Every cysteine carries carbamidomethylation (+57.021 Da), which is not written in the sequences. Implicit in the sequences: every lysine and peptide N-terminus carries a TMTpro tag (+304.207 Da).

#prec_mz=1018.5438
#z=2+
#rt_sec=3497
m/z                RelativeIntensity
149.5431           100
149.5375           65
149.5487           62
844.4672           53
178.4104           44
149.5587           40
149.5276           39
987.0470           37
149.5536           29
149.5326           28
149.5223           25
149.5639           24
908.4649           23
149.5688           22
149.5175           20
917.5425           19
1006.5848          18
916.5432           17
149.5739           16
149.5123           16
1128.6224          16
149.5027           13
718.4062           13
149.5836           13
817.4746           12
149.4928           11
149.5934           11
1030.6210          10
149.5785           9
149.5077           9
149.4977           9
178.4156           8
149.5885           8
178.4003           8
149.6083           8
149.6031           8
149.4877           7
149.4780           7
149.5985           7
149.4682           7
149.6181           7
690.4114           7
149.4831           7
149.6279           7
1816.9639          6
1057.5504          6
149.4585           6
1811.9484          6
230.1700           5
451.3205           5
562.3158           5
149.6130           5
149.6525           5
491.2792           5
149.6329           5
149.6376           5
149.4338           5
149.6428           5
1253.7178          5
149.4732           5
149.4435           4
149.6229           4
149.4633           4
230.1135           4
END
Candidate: GEAGVVVPDPGYLM(+15.99)GVR 65% / GEAGVVVPDP(+15.99)GYLMGVR 10% / something unlisted 25%
Measured neutral mass: 2035.073 Da
Peaks accounted for (first sequence): y8-CH4SO = 844.4672 | y8 = 908.4649 | b7 M+1 = 917.5425 | b7 = 916.5432 | b9 = 1128.6224 | b5 = 718.4062 | b6 = 817.4746 | a5 = 690.4114 | b3 = 562.3158 | b2 = 491.2792

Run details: Sampled organism(s): Homo sapiens. Sample conditions: strain: HCT116; material: cell lysate; extract: soluble fraction after 48-58 °C heat gradient; multiplexed treatments: water control, O-acetyl-ADP-ribose, ADP-ribose, nicotinamide, NAD, AMP (1 mM each). Proteolysis: trypsin. Note that the data were acquired on Orbitrap Fusion Lumos with HCD fragmentation.